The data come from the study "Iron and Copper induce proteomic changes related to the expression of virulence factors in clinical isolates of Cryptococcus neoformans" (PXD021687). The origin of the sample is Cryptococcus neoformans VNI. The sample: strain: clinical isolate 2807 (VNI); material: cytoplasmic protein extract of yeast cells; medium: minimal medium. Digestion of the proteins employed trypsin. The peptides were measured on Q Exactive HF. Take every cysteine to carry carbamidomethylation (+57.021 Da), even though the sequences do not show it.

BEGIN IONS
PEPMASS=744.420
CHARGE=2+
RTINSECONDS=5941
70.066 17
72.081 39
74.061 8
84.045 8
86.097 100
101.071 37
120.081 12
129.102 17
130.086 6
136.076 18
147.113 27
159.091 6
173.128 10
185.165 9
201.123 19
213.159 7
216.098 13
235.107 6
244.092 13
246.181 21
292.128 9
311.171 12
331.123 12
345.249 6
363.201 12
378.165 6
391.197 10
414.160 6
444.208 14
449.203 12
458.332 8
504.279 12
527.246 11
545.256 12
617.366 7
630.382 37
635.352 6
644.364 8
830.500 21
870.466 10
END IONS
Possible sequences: {"ISQDTLSIGDLVVK": 0.99}
Mods: none; Chemical formula: C65H114N16O23; Theoretical neutral mass: 1486.8243 Da; Cleavages seen: 9 of 13; Protein: Saccharopepsin (CNAG_00581, J9VH59); Termini: one end was not made by the enzyme
Marked peaks: 86.097 Imm-L/I, 72.081 Imm-V, 101.071 Imm-Q, 630.382 y6, 147.113 y1, 246.181 y2, 830.500 y8, 201.123 b2, 129.102 y1-H2O, 444.208 b4, 244.092 QD internal, 216.098 SQ internal, 311.171 b3-H2O, 331.123 SQD internal, 545.256 b5, 527.246 b5-H2O, 173.128 a2, 185.165 LV-CO internal, 74.061 Imm-T, 84.045 Imm-Q-NH3, 644.364 y12²⁺, 458.332 y4, 213.159 LV internal, 635.352 y12-H2O²⁺, 130.086 y1-NH3, 345.249 y3